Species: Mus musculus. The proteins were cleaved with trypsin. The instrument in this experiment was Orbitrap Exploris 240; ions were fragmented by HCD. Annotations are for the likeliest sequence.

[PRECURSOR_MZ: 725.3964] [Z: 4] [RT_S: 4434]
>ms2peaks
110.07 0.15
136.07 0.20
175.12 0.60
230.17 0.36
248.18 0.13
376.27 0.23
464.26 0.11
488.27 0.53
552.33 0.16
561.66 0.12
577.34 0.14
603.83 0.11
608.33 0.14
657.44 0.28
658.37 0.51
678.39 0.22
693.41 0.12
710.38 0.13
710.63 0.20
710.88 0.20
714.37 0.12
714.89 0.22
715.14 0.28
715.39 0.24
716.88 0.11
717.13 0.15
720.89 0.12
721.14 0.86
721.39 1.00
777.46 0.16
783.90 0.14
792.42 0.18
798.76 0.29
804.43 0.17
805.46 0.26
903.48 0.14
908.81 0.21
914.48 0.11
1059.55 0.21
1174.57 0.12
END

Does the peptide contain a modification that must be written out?
Yes. On the peptide: a TMT 6/10/11-plex tag on the N-terminus.

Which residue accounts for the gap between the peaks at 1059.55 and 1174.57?
A difference of 115.02 is observed; it matches aspartate (D), residue mass 115.03.

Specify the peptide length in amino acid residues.
Its length is 23 residues.

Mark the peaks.
175.12 [y1]; 488.27 [y4]; 1059.55 [y9]; 1174.57 [y10]; 714.37 [y12²⁺]; 792.42 [y13²⁺]; 464.26 [b2]; 577.34 [b3]; 678.39 [b4]; 777.46 [b5]; 552.33 [b8²⁺]; 658.37 [b10²⁺]; 804.43 [b19³⁺]; 783.90 [y13-NH3²⁺]; 720.89 [precursor-H2O⁴⁺]; 721.14 [precursor-NH3⁴⁺]; 136.07 [imm Y]; 230.17 [cleaved tag]; 721.39 [precursor-NH3⁴⁺ 13C]

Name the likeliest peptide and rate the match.
[TMT6plex]-AYLTVLGRPDRPRDLELTDLAER (0.99)

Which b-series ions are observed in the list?
b2, b3, b4, b5, b8, b10 and b19.

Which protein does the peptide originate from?
MKIAA0756 protein (Nfasc, Q6ZQ54), residues 693 to 715.

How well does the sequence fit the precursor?
Using the theoretical m/z of 725.4054, one obtains an error of -12.4 ppm.